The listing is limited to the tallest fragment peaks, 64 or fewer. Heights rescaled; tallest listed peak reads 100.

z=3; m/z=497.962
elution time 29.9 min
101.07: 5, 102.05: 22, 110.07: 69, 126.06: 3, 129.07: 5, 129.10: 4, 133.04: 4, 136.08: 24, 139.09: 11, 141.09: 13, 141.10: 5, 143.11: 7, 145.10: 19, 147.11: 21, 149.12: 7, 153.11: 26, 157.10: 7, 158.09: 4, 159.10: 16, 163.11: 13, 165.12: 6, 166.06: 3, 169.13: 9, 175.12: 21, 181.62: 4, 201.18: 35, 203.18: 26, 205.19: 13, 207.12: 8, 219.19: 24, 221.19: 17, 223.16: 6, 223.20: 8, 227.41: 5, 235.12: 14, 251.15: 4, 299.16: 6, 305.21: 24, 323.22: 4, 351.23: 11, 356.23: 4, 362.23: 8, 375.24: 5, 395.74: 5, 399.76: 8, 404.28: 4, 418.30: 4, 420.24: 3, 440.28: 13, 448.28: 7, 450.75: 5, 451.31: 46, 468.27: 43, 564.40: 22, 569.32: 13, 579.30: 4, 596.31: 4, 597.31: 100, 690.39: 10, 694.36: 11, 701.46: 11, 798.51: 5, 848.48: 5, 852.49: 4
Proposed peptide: (+304.21)-YEPPHIK(+304.21) (0.99)
Chemical formula: C56[13C]14H110N16[15N]2O17; Calculated mass: 1490.8707 Da; Share of listed intensity explained: 50%; Bond coverage: 6 of 6; Protein match: Structural maintenance of chromosomes protein (SMC1A, A0A452DY79); Location: 555-561; Organism: Capra hircus
Assigned peaks:
b2+: 597.31
immonium H: 110.07
y1+: 451.31
b1+: 468.27
immonium Y: 136.08
immonium E: 102.05
y2+: 564.40
int(PH): 235.12
a1+: 440.28
a2+: 569.32
b3+: 694.36
y3+: 701.46
y3++: 351.23
int(PH-CO): 207.12
y4++: 399.76
y5++: 448.28
int(HI-CO): 223.16
y4+: 798.51
b2-H2O+: 579.30
int(HI): 251.15

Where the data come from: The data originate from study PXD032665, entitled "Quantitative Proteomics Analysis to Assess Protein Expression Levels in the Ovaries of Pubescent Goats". Sample organism: Capra hircus. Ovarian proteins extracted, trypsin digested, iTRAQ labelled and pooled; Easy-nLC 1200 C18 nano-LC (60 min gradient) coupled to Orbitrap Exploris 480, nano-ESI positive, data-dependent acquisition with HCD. The sample was digested using trypsin.